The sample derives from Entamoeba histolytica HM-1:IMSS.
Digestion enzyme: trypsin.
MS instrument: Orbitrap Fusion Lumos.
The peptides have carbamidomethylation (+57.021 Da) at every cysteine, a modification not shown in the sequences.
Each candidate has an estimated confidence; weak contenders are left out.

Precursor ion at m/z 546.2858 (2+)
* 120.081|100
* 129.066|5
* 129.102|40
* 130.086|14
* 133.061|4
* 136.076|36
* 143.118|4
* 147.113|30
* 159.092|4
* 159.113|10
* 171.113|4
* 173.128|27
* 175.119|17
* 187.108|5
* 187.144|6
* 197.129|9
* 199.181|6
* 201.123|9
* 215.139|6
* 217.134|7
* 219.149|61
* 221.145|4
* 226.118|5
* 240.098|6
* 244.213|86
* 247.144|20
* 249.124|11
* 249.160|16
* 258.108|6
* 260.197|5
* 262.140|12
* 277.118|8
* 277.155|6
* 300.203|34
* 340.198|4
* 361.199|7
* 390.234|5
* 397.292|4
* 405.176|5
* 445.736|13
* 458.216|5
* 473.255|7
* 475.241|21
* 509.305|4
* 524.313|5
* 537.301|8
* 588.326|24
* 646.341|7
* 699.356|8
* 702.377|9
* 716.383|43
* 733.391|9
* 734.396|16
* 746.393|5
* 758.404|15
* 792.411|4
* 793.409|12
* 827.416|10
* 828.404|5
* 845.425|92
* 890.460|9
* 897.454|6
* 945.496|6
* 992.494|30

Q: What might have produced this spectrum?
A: VFEQINWR, high

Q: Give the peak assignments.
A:
immonium F: 120.08
immonium W: 159.09
y1: 175.12
a2: 219.15
internal EQ-H2O: 240.10
b2: 247.14
internal FE-CO: 249.12
internal EQ: 258.11
internal FE: 277.12
y2: 361.20
internal FEQ: 405.18
y3-NH3: 458.22
y3: 475.24
y4: 588.33
y5-NH3: 699.36
y5: 716.38
y6-H2O: 827.42
y6-NH3: 828.40
y6: 845.43
y7: 992.49

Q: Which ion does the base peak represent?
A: What appears at m/z 120.081 is immonium F, namely the immonium ion of phenylalanine.